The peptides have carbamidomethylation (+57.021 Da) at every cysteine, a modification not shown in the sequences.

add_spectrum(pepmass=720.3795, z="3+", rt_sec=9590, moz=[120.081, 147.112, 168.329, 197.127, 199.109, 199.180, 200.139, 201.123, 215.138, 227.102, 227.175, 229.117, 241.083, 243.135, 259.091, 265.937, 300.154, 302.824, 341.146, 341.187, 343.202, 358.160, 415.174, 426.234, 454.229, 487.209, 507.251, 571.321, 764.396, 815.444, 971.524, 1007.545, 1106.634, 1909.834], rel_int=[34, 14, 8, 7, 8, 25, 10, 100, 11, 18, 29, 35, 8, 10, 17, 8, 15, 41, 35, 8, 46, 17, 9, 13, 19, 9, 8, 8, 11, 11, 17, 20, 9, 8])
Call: DLEEIPENIVADLDIHPVK
How sure: 90%
Modified residues: none
Formula: C96H155N23O33
Theoretical neutral mass: 2158.1158 Da
Mass error: +0.4 ppm
Cleavages seen: 5 of 18
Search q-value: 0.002
Protein match: Lon protease (lon, B4EU55)
Protein positions: 743-761
Protein's organism: Proteus mirabilis
Precursor neutral mass: 2158.117 Da
Fragment annotation: 147.11 y1, 201.12 a2, 229.12 b2, 300.15 int(ADL), 341.15 int(PEN), 358.16 b3, 454.23 int(IPEN), 487.21 b4, 1007.55 y9

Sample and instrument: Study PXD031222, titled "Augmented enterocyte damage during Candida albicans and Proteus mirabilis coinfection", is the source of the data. The study's record names Candida albicans and Proteus mirabilis HI4320. Sample details: strain: HI4320; medium: KBM cell culture medium; treatment: none (unconditioned medium); time: 5 h. Protein cleavage by trypsin. Spectrometer: Q Exactive HF.